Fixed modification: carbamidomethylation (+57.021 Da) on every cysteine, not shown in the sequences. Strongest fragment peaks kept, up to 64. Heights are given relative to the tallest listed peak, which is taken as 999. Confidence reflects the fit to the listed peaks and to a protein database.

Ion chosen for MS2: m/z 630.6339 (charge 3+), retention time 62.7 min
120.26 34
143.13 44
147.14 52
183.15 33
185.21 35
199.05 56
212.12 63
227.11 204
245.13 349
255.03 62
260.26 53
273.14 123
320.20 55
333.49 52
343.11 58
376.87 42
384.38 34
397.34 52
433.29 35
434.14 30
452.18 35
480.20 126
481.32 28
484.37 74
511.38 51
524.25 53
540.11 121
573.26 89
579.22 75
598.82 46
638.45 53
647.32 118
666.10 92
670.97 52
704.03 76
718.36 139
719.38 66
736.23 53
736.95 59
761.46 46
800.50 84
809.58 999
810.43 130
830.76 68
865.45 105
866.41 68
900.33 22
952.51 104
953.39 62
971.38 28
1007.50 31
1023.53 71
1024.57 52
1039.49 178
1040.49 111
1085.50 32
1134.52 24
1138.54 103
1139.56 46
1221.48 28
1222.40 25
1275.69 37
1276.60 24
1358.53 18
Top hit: (+42.01)-TEPNMHVSSFAYSHIK
Estimated probability: 85%
Could also be: something else, 15%
Modifications: acetylation on the N-terminus | Theoretical neutral mass: 1888.8778 Da | Precursor error: +1.1 ppm | Share of listed intensity explained: 61% | Bond coverage: 12 of 15 | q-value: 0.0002 | Organism: Danio rerio | Precursor neutral mass: 1888.880 Da | Residues the ladder does not order: T1-E2, P3-M5
Fragment assignments: {"y1": 147.14, "a2": 245.13, "b2-H2O": 255.03, "y2": 260.26, "b2": 273.14, "y3": 397.34, "y7²⁺": 433.29, "y4": 484.37, "y14³⁺": 540.11, "y11²⁺": 638.45, "y5": 647.32, "y6": 718.36, "y6 isotope": 719.38, "y14-H2O²⁺": 800.50, "y14²⁺": 809.58, "y7": 865.45, "y7 isotope": 866.41, "y8": 952.51, "y8 isotope": 953.39, "b9-H2O": 1007.50, "y9": 1039.49, "y9 isotope": 1040.49, "y10": 1138.54, "y10 isotope": 1139.56, "y11": 1275.69, "y11 isotope": 1276.60}

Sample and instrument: The origin of the sample is Danio rerio. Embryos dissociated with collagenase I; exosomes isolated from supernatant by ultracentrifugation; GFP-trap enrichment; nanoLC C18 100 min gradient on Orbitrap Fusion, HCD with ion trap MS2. Recorded for this sample: material: extracellular vesicles. Protein digestion was performed with trypsin. Which instrument and fragmentation? LTQ Orbitrap and HCD. Low-resolution MS/MS; allow 0.5 m/z on fragment masses.